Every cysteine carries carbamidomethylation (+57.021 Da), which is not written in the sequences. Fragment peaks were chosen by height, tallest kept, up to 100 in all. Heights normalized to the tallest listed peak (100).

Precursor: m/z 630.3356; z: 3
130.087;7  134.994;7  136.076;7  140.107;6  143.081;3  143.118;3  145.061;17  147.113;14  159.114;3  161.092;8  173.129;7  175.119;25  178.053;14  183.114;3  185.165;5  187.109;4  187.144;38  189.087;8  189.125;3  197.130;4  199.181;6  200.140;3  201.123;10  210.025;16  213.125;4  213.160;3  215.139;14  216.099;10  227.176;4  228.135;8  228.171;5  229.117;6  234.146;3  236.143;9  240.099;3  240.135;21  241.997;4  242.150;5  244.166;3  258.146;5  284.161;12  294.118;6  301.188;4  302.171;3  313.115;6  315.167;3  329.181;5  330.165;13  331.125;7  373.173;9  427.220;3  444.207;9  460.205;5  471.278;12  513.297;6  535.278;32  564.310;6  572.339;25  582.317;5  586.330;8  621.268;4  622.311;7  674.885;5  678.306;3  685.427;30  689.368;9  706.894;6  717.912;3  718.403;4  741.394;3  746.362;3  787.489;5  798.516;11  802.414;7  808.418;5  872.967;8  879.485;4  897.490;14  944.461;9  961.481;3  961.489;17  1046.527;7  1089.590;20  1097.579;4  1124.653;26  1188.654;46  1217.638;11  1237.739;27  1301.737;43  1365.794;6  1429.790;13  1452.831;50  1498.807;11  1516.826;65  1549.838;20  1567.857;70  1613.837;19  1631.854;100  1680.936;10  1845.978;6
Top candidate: [+43.0058]-TIDSQIVKPTIDGM[+15.9949]RR - highly likely, 85%
Mods: carbamylation on the N-terminus and oxidation on M14
Theoretical neutral mass: 1887.9836 Da
Error: +0.7 ppm
Protein: Bifunctional purine biosynthetic protein ADE5,7 (ADE57, P07244)
Species: Saccharomyces cerevisiae
Neutral mass: 1887.985 Da
Stretches of unproven order: P9-D12, G13-R15
Matched peaks: 175.12 = y1; 535.28 = y4; 961.49 = y8; 1089.59 = y9; 1188.65 = y10; 1301.74 = y11; 1429.79 = y12; 1516.83 = y13; 1631.85 = y14; 872.97 = y15^2+; 582.32 = y15^3+; 145.06 = b1; 258.15 = b2; 373.17 = b3; 460.21 = b4; 471.28 = y4-CH4SO; 746.36 = y6-NH3; 897.49 = y8-CH4SO; 944.46 = y8-NH3; 1124.65 = y10-CH4SO; 1237.74 = y11-CH4SO; 1365.79 = y12-CH4SO; 706.89 = y12-NH3^2+; 1452.83 = y13-CH4SO; 1498.81 = y13-H2O; 1567.86 = y14-CH4SO; 1613.84 = y14-H2O; 1680.94 = y15-CH4SO; 240.14 = b2-H2O; 313.12 = internal DSQ-H2O; 329.18 = internal SQI; 330.17 = internal TID; 331.13 = internal DSQ; 427.22 = internal PTID; 444.21 = internal IDSQ

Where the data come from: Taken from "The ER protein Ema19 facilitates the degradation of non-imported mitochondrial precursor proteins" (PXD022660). Species listed for the study: Chlamydomonas reinhardtii and Saccharomyces cerevisiae. The protease used was trypsin. The mass spectrometer used for acquisition was Q Exactive HF. Fragments with a clear isotope pattern were recalculated as singly charged ions.